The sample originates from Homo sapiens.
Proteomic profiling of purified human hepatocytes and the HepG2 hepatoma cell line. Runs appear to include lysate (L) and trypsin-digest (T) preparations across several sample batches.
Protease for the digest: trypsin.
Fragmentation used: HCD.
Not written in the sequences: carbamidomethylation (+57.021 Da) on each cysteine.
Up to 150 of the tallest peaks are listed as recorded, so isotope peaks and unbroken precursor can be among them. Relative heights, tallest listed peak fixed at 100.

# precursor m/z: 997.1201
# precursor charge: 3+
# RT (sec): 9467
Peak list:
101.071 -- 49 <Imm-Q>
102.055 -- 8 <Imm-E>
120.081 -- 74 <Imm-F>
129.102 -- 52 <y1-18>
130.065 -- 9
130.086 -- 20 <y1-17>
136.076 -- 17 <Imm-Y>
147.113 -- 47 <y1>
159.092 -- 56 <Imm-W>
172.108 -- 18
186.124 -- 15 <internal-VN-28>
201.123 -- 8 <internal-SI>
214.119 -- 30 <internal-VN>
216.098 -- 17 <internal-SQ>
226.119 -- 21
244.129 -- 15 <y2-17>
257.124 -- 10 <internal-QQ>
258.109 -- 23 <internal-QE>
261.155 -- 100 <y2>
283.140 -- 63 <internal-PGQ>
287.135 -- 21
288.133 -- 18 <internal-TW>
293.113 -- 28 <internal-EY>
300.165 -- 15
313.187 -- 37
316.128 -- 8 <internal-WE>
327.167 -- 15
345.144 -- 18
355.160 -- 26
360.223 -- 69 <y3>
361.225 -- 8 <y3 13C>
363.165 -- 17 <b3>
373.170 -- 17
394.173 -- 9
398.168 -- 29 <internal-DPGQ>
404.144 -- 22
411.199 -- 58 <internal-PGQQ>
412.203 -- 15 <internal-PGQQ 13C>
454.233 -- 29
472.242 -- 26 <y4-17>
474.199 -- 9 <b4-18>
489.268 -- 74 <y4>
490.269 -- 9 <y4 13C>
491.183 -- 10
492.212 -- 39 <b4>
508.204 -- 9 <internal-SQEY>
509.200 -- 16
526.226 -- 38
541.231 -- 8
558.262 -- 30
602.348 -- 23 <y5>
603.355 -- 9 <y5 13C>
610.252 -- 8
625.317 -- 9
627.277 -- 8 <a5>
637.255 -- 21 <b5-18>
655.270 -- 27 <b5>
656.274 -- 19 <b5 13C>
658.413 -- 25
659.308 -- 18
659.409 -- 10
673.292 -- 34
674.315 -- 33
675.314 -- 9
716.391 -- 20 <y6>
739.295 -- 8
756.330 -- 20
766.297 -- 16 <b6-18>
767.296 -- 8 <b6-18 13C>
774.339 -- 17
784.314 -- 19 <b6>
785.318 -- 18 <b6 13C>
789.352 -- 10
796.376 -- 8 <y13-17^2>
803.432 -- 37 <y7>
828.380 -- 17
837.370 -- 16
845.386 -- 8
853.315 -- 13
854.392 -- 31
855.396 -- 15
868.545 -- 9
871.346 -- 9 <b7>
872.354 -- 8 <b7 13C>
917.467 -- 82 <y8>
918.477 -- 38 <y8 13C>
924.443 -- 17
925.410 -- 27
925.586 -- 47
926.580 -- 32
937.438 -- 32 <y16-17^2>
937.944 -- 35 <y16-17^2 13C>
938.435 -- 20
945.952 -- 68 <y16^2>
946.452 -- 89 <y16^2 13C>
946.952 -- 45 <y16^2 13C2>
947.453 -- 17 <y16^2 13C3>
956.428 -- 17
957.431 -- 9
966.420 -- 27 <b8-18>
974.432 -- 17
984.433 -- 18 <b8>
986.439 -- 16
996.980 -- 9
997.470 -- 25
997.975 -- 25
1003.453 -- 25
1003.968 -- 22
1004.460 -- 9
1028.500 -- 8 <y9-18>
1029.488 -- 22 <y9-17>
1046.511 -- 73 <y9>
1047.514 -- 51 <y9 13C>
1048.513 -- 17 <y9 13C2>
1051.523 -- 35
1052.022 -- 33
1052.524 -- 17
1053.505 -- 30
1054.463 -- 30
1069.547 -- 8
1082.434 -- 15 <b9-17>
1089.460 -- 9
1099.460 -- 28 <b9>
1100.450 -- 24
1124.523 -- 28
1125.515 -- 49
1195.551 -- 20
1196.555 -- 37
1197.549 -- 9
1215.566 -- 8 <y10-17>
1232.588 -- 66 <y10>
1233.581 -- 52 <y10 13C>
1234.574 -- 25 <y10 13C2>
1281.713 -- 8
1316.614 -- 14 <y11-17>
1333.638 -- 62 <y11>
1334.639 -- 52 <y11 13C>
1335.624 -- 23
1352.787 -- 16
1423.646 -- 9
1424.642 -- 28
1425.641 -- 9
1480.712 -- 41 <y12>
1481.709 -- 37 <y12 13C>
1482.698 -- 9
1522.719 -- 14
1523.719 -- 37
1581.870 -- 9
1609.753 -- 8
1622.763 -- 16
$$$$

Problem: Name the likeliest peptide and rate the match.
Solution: FSQEYESIDPGQQFTWENSNLEVNK (near certain)